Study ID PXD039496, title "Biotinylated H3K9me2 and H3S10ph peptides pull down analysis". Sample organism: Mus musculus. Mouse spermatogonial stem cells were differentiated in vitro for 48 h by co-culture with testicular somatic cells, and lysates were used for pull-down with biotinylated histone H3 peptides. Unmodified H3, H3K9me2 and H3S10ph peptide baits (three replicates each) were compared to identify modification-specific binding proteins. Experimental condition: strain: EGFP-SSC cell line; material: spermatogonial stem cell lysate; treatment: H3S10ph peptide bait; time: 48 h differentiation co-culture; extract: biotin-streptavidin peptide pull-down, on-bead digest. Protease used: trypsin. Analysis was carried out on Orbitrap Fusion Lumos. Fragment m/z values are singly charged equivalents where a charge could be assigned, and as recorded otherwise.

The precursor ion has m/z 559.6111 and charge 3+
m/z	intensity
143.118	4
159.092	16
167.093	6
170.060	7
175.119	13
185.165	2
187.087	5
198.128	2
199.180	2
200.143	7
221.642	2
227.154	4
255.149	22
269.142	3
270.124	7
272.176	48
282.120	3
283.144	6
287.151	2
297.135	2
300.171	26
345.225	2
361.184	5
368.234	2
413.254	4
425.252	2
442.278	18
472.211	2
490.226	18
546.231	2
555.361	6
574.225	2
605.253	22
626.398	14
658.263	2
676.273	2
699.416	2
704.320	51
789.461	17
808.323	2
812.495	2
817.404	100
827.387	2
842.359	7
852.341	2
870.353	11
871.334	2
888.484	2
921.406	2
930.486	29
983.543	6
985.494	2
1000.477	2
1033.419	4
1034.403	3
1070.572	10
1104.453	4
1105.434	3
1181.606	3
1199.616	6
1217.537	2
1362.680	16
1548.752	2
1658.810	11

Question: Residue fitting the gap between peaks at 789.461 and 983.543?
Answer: A residue mass of 194.080, that of histidine (H) with carbamidomethylation, matches the observed gap of 194.082.

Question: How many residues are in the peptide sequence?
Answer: A total of 13 residues.

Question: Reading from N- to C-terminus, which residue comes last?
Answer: Arginine, R.

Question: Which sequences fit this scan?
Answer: {"QWYESH(+57.02)YALPLGR": "90%"}

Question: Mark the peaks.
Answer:
ion	m/z
y1	175.12
y3	345.23
y4	442.28
y4 2+	221.64
y5	555.36
y6	626.40
y7	789.46
y8	983.54
y9	1070.57
y10	1199.62
y11	1362.68
y12	1548.75
y4-NH3	425.25
y10-H2O	1181.61
b2-H2O	297.14
b5-H2O	676.27
b6-H2O	870.35
b6-NH3	871.33
b7-H2O	1033.42
b7-NH3	1034.40
b8-H2O	1104.45
b8-NH3	1105.43
b9-H2O	1217.54
a2	287.15
YESH(+57.02) internal	574.23
W immonium	159.09

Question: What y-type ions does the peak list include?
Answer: y1, y3, y4, y5, y6, y7, y8, y9, y10, y11 and y12.

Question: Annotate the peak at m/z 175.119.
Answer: The ion observed at m/z 175.119 is y1. It represents the last residue (R), charge 1+.

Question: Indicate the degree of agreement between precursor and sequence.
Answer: The m/z calculates to 559.6108, so the error is +0.5 ppm.

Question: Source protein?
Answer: Small ribosomal subunit protein eS8 (Rps8, P62242), residues 111 to 123.